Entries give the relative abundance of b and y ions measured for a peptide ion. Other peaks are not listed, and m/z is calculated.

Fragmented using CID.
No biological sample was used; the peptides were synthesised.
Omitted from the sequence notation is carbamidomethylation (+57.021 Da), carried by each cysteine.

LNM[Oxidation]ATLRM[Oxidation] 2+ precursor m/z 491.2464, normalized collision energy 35
166.053 19 y_1
228.134 29 b_2
304.165 4 y_5++
322.154 41 y_2
375.170 29 b_3
377.683 45 y_6++
408.723 18 b_7++
435.238 100 y_3
446.207 26 b_4
536.286 64 y_4
547.254 11 b_5
607.323 75 y_5
660.339 8 b_6
754.359 69 y_6
816.440 47 b_7
868.402 5 y_7

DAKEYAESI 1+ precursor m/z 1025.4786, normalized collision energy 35
315.166 3 b_3
444.209 17 b_4
582.277 5 y_5
607.272 35 b_5
678.309 50 b_6
711.320 6 y_6
807.352 100 b_7
839.415 28 y_7
894.384 77 b_8
910.452 52 y_8

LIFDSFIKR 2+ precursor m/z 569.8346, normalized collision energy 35
175.119 3 y_1
227.175 13 b_2
303.214 3 y_2
325.703 8 y_5++
374.244 2 b_3
383.216 2 y_6++
416.298 5 y_3
456.751 100 y_7++
489.271 7 b_4
513.293 26 y_8++
563.366 7 y_4
650.398 29 y_5
723.371 2 b_6
765.425 25 y_6
836.455 2 b_7
912.494 86 y_7
1025.578 1 y_8